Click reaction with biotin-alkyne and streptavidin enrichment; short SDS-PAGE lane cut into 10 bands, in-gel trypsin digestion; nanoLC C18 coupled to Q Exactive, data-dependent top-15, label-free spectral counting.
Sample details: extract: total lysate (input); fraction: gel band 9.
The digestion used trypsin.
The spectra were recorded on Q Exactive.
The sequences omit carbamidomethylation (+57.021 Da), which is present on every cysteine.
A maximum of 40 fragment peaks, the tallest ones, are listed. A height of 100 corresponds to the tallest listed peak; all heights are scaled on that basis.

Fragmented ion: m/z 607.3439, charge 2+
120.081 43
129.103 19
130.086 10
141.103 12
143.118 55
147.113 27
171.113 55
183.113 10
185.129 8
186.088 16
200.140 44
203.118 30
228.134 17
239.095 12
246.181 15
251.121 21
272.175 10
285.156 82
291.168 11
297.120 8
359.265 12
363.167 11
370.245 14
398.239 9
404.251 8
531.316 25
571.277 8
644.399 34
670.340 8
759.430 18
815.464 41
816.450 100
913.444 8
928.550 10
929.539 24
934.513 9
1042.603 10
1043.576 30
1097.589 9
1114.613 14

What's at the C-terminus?
K = lysine.

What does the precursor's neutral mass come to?
1212.673 Da, which is the difference m/z − 1.00728 multiplied by 2.

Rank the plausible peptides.
VANLGN(deam)LGDIVK
Confidence: 99%

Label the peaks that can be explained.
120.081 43 ?
129.103 19 y1-H2O+
130.086 10 y1-NH3+
141.103 12 ?
143.118 55 a2+
147.113 27 y1+
171.113 55 b2+
183.113 10 ?
185.129 8 ?
186.088 16 internal AN
200.140 44 internal NL-CO
203.118 30 ?
228.134 17 internal NL
239.095 12 ?
246.181 15 y2+
251.121 21 ?
272.175 10 ?
285.156 82 b3+
291.168 11 ?
297.120 8 ?
359.265 12 y3+
363.167 11 ?
370.245 14 a4+
398.239 9 b4+
404.251 8 ?
531.316 25 y5+
571.277 8 ?
644.399 34 y6+
670.340 8 ?
759.430 18 y7+
815.464 41 ?
816.450 100 y8+
913.444 8 ?
928.550 10 ?
929.539 24 y9+
934.513 9 ?
1042.603 10 ?
1043.576 30 y10+
1097.589 9 y11-NH3+
1114.613 14 y11+

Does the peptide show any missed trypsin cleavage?
No missed sites.

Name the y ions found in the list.
y1, y2, y3, y5, y6, y7, y8, y9, y10 and y11.

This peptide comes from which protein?
Large ribosomal subunit protein bL9 (rplI, Q2SWJ6, Burkholderia thailandensis), residues 9 to 20.